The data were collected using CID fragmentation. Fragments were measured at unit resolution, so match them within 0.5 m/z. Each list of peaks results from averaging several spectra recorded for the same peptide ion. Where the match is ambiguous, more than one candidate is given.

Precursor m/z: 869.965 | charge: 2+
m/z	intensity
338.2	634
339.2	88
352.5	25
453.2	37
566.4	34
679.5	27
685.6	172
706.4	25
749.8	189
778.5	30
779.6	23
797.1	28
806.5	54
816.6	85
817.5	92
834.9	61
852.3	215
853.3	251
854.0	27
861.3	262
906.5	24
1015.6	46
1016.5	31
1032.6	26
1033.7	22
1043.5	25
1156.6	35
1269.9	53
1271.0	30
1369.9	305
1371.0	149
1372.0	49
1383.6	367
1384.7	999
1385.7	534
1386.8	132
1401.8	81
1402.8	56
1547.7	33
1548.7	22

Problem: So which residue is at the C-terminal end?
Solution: Arginine, written R.

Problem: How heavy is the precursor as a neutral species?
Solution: That works out to 1737.915 Da: (m/z − 1.00728) × 2.

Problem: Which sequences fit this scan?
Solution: {"QLKPQEAQHLLDYR": "firm"}

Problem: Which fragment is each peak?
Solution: 338.2 -> y2+, 453.2 -> y3+, 566.4 -> y4+, 679.5 -> y5+, 816.6 -> y6+, 1015.6 -> y8+, 1369.9 -> y11+, 685.6 -> y11++, 749.8 -> y12++, 1401.8 -> b12+, 797.1 -> y13-H2O++, 706.4 -> b6-H2O+, 778.5 -> b7-NH3+, 906.5 -> b8-NH3+, 1043.5 -> b9-NH3+, 1156.6 -> b10-NH3+, 1269.9 -> b11-NH3+, 1384.7 -> b12-NH3+, 1547.7 -> b13-NH3+, 1032.6 -> a9+, 861.3 -> precursor-H2O++, 1016.5 -> y8+ iso1, 1271.0 -> b11-NH3+ iso1, 1371.0 -> y11+ iso1, 1385.7 -> b12-NH3+ iso1, 1402.8 -> b12+ iso1, 1548.7 -> b13-NH3+ iso1

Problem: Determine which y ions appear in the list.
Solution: y2, y3, y4, y5, y6, y8, y11 and y12.